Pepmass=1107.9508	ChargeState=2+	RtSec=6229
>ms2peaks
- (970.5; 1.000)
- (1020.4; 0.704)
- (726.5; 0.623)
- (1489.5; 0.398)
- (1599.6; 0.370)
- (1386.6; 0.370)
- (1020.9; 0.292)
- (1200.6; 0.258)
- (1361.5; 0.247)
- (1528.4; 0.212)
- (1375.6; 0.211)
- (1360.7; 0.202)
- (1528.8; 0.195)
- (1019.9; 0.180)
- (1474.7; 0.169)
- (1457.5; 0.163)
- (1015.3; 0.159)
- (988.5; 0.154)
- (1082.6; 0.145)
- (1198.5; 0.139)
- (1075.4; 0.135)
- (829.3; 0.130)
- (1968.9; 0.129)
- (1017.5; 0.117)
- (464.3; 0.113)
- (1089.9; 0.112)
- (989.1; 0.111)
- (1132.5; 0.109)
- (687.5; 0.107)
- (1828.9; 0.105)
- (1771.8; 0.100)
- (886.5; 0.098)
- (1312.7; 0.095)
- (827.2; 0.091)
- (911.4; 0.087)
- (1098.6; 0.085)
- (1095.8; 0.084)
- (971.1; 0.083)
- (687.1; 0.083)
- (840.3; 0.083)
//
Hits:
  DC[+57.0215]PGWAAAGEC[+57.0215]EANPGFMFK: very strong, 99%
PTMs: carbamidomethylation on C2 and carbamidomethylation on C11
Chemical formula: C96H135N25O30S3
Calculated mass: 2213.8969 Da
Precursor error: -4.4 ppm
Intensity explained: 51%
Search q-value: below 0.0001
Protein match: ShKT domain-containing protein (AB1Y20_010898, A0AB34IT45)
Residues: 134-153
Organism: Prymnesium parvum
Peak identities: 970.5 is y18^2; 726.5 is y6; 1489.5 is b14; 1599.6 is y15; 1386.6 is y12; 1200.6 is y10; 1528.4 is y14; 1375.6 is b13; 1457.5 is y13; 1015.3 is b10; 829.3 is b8; 886.5 is b9; 911.4 is y8; 687.1 is b6; 840.3 is y7

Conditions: The biological source of the sample is Prymnesium parvum. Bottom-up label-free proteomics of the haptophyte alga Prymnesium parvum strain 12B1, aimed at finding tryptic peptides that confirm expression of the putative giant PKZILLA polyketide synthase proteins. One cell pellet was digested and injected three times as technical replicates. Proteolytic enzyme: trypsin. Data were collected with CID fragmentation on Orbitrap Fusion. Fragment masses are of low resolution, good to about 0.5 m/z.